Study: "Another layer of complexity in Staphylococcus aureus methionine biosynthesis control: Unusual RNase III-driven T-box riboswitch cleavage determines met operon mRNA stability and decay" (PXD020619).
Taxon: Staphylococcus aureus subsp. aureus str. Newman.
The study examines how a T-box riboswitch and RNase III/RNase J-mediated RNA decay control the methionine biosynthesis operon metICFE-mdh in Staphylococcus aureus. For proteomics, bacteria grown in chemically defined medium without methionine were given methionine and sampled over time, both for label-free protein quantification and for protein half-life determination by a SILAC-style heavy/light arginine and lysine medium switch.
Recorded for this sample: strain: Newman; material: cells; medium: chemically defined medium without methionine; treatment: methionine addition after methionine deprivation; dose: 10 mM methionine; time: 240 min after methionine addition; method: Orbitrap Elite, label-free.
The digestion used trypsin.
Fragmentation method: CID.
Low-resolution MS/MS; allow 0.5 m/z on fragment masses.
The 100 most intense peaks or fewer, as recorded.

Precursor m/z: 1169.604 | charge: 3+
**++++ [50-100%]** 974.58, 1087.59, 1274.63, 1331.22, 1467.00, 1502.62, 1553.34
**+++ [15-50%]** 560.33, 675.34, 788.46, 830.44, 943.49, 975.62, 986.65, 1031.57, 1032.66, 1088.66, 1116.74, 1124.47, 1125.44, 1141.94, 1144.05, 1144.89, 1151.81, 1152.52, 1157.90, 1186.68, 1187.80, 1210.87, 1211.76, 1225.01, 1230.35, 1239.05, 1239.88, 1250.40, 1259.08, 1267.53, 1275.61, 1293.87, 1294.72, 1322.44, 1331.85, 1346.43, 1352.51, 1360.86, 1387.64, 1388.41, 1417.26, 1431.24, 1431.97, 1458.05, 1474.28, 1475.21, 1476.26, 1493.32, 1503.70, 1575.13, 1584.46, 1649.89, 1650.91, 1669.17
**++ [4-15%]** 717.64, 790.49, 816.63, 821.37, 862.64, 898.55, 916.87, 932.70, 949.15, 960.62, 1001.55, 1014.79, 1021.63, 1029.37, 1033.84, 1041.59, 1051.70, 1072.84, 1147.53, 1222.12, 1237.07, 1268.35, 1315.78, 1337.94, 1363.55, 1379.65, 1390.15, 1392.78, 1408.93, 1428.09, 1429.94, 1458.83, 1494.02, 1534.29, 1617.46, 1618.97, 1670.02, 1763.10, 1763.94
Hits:
1. VAGNYAASLLAQTNANK(+57.02)LGYDQVLWLDGVEQK: likely
Observed mass: 3505.790 Da
Peak annotations: y5 560.33 | y6 675.34 | y7 788.46 | y9 1087.59 | y10 1186.68 | y14 1649.89 | y19^2+ 1124.47 | y21^2+ 1239.05 | y22^2+ 1274.63 | y25^2+ 1431.24 | b10 960.62 | b23^2+ 1210.87 | b27^2+ 1474.28 | b28^2+ 1502.62 | b9-NH3 830.44 | b10-NH3 943.49 | y8 or y16^2+ 974.58 | b11 or y17^2+ 1031.57 | y9 isotope 1088.66 | y10 isotope 1187.80 | y14 isotope 1650.91